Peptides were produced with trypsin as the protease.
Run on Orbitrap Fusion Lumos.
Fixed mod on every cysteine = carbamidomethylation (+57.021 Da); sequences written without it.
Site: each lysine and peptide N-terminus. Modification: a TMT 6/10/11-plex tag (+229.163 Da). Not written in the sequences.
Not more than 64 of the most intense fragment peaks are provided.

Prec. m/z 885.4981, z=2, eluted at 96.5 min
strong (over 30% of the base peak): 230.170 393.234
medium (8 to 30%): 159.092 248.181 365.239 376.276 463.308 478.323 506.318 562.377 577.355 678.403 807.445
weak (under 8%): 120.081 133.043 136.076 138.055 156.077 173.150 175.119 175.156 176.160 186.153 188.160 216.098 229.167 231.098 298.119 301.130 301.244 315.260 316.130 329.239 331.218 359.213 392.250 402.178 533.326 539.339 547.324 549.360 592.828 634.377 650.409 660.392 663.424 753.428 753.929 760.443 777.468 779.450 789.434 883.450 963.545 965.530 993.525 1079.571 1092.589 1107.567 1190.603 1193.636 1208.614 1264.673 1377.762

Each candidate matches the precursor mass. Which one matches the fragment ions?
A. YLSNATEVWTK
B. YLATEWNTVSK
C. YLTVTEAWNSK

(B)
How many b and y ions does each candidate match? 6 for A, 18 for B and 8 for C.

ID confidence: 0.99
Peak labels: 136.076 imm. Y, 159.092 imm. W, 216.098 internal-NT, 230.170 whole tag, 231.098 internal-TE, 298.119 internal-EW-H2O, 301.130 internal-WN, 316.130 internal-EW, 365.239 a1, 376.276 y1, 393.234 b1, 402.178 internal-WNT, 463.308 y2, 478.323 a2, 506.318 b2, 549.360 a3, 562.377 y3, 577.355 b3, 650.409 a4, 660.392 b4-H2O, 663.424 y4, 678.403 b4, 760.443 y5-NH3, 777.468 y5, 779.450 a5, 789.434 b5-H2O, 807.445 b5, 963.545 y6, 965.530 a6, 993.525 b6, 1079.571 a7, 1092.589 y7, 1107.567 b7, 1190.603 b8-H2O, 1193.636 y8, 1208.614 b8, 1264.673 y9, 1377.762 y10